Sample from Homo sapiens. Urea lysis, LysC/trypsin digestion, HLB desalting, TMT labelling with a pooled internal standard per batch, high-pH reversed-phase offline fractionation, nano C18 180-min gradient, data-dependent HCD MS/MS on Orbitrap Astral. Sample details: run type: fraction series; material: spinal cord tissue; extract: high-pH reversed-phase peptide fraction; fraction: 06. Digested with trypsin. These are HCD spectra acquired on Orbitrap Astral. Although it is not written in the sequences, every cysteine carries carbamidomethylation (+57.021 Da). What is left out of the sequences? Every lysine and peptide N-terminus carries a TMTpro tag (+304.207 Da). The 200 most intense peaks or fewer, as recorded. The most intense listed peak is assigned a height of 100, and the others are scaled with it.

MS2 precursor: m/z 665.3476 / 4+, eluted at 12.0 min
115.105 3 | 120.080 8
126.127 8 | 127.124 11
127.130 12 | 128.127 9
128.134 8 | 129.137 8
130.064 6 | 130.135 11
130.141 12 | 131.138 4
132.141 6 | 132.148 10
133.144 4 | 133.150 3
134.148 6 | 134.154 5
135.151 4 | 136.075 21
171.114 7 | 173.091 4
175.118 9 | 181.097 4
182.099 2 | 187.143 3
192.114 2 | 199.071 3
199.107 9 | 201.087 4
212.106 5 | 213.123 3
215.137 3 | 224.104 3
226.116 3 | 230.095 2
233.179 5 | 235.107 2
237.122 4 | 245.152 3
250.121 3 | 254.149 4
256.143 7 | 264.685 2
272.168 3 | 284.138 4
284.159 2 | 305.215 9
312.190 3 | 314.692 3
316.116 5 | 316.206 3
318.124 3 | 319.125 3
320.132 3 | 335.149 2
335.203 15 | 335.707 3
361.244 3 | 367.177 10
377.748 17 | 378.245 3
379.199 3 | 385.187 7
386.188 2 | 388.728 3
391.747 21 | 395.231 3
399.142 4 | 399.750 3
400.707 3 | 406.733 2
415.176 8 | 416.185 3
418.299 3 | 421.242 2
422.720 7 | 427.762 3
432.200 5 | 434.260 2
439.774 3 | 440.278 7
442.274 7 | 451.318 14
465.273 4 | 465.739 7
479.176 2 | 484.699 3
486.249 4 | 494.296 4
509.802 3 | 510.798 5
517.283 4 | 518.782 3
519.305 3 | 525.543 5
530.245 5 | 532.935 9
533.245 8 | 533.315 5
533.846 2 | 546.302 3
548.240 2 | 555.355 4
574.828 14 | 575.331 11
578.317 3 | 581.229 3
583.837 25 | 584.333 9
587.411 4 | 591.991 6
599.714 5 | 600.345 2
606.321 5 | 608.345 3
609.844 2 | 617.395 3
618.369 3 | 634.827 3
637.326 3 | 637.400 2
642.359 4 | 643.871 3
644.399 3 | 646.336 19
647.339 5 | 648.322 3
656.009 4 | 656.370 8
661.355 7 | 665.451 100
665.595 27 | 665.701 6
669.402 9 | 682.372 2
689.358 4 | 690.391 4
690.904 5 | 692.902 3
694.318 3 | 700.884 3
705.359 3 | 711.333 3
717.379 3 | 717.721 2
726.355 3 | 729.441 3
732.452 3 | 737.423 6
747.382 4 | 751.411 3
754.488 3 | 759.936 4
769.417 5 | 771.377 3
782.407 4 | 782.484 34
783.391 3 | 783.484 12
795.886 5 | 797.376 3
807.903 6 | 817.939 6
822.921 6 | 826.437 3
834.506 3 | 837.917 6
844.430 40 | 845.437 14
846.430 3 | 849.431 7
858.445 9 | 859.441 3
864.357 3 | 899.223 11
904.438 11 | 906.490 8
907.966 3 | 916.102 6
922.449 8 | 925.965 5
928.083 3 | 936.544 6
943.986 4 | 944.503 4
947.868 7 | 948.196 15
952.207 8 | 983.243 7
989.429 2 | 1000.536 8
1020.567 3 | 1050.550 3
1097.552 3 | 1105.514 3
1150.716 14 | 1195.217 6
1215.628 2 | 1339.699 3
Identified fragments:
- 175.118: y(1) +R
- 335.149: y(2) +C
- 432.200: y(3) +P
- 533.245: y(4) +T
- 646.336: y(5) +L
- 747.382: y(6) +T
- 844.430: y(7) +P
- 422.720: y(7)²⁺
- 797.376: y(14)²⁺
- 442.274: b(1) +H
- 555.355: b(2) +L
- 669.402: b(4) +GG
- 335.203: b(4)²⁺
- 782.484: b(5) +I
- 391.747: b(5)²⁺
- 440.278: b(6)²⁺ +P
- 533.315: b(7)²⁺ +W
- 583.837: b(8)²⁺ +T
- 700.884: b(10)²⁺ +YA
- 822.921: b(12)²⁺ +ED
- 858.445: b(13)²⁺ +A
- 907.966: b(14)²⁺ +V
- 318.124: y(2)-NH3
- 415.176: y(3)-NH3
- 826.437: y(7)-H2O
- 574.828: b(8)-H2O²⁺
- 656.370: b(9)-H2O²⁺
- 849.431: b(13)-H2O²⁺
- 754.488: a(5)
- 171.114: int. LG
- 173.091: int. AE-CO
- 181.097: int. PT-H2O
- 187.143: int. TL-CO
- 199.107: int. PT
- 201.087: int. AE
- 215.137: int. TL
- 235.107: int. YA
- 256.143: int. PW-CO
- 284.138: int. PW
- 312.190: int. PTL
- 316.116: int. AED
- 367.177: int. PWT-H2O
- 385.187: int. PWT
- 479.176: int. YAED
- 136.075: imm. Y
- 305.215: whole tag
- 126.127: reporter
- 127.124: reporter
- 127.130: reporter
- 128.127: reporter
- 128.134: reporter
- 129.137: reporter
- 130.135: reporter
- 130.141: reporter
- 131.138: reporter
- 132.141: reporter
- 132.148: reporter
- 133.144: reporter
- 133.150: reporter
- 134.148: reporter
- 134.154: reporter
- 135.151: reporter
- 335.707: b(4)²⁺+i
- 386.188: int. PWT+i
- 575.331: b(8)-H2O²⁺+i
- 584.333: b(8)²⁺+i
- 647.339: y(5)+i
- 783.484: b(5)+i
- 845.437: y(7)+i
Peptide candidates: {"HLGGIPWTYAEDAVPTLTPCR": "confident"}
Mods: only the fixed ones; Chemical formula: C114[13C]7H185N29[15N]2O34S; Protein: Cytochrome b-c1 complex subunit 1, mitochondrial (UQCRC1, P31930); Position in protein: 249-269; Species: Homo sapiens; Observed mass: 2657.361 Da; Order taken from the database: Y9-A10, E11-D12